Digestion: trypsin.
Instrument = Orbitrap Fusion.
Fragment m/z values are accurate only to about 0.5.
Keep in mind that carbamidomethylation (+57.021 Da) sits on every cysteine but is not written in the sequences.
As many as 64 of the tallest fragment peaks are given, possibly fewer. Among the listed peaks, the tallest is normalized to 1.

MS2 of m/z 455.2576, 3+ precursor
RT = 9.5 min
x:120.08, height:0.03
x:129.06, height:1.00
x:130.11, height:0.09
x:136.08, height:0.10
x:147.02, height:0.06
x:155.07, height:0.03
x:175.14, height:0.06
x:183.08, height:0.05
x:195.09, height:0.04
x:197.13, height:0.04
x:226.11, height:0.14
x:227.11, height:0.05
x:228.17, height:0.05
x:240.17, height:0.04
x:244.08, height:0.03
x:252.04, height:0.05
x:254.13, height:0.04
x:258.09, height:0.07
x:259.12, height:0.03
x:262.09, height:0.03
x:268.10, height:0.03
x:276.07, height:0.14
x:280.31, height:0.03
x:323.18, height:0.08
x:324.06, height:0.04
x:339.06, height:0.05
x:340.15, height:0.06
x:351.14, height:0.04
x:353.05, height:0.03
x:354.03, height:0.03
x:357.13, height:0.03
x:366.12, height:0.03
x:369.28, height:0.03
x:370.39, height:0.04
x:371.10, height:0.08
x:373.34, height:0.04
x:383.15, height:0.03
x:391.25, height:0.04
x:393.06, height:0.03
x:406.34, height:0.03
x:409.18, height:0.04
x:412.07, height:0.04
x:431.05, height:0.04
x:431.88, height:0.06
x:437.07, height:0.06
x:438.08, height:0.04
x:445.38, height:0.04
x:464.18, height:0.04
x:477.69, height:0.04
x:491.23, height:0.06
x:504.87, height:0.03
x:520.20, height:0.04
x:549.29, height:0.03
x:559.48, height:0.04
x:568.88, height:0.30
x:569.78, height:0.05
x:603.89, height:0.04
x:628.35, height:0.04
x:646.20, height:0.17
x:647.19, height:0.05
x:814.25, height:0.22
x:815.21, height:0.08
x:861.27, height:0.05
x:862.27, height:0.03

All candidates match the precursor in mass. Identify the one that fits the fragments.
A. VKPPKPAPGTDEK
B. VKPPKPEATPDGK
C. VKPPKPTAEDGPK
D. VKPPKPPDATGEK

Best fit: A

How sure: 99%
What each peak is:
147.02	y1 +K
276.07	y2 +E
646.20	y6
814.25	y8 +PA
520.20	y10^2 +PK
568.88	y11^2 +P
129.06	y1-H2O
258.09	y2-H2O
815.21	y8 M+1